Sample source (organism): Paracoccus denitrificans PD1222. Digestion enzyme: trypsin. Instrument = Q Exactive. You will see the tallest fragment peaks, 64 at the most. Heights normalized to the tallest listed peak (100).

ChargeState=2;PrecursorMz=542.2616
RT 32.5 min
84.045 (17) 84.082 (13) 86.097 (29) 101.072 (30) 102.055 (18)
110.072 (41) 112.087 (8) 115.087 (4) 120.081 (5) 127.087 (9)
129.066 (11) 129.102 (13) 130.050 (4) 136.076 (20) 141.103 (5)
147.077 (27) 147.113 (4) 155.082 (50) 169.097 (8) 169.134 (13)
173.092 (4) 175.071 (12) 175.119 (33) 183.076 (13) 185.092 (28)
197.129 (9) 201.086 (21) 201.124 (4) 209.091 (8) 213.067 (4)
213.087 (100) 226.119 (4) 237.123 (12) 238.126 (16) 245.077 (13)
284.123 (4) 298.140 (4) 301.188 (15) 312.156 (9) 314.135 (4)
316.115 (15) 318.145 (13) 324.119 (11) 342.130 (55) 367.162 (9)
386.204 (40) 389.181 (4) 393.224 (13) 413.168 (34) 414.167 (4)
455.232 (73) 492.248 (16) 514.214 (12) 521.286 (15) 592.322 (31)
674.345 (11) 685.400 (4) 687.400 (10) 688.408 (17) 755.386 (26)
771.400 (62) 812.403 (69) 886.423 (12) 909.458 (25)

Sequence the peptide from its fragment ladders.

A neutral mass of 1082.509 Da follows from the precursor at m/z 542.2616 with charge 2+.

Start at 19.018 (water plus a proton) and follow the y series from the C-terminus:
y1 175.119: +156.101 = R
y3 393.224: +218.105 = possibly A + F
y4 521.286: +128.062 = Q
y5 592.322: +71.036 = A
y6 755.386: +163.064 = Y
y7 812.403: +57.017 = G
y8 909.458: +97.055 = P
Difference between MH+ and the last y ion: 174.06 = perhaps S + S

The steps fix {174.06}PGYAQ{218.105}R, where a mass stands for residues that they leave open.

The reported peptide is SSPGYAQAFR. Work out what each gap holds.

- SS: calculated 174.064, observed 174.06
- AF: calculated 218.106, observed 218.105
Total: 1082.515 Da calculated, 1082.509 Da from the precursor.

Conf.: strong
Ion assignments: 84.045 imm(Q-NH3), 101.072 imm(Q), 112.087 imm(R-NH3), 120.081 imm(F), 136.076 imm(Y), 147.077 a2, 175.071 b2, 175.119 y1, 318.145 PGY internal, 389.181 PGYA internal, 393.224 y3, 455.232 y8^2, 521.286 y4, 592.322 y5, 755.386 y6, 812.403 y7, 909.458 y8
Probably co-isolated: VPDPAEVAER/2 at m/z 541.78, with 197.129 b2, 312.156 b3, 674.345 y6, 771.400 y7, 886.423 y8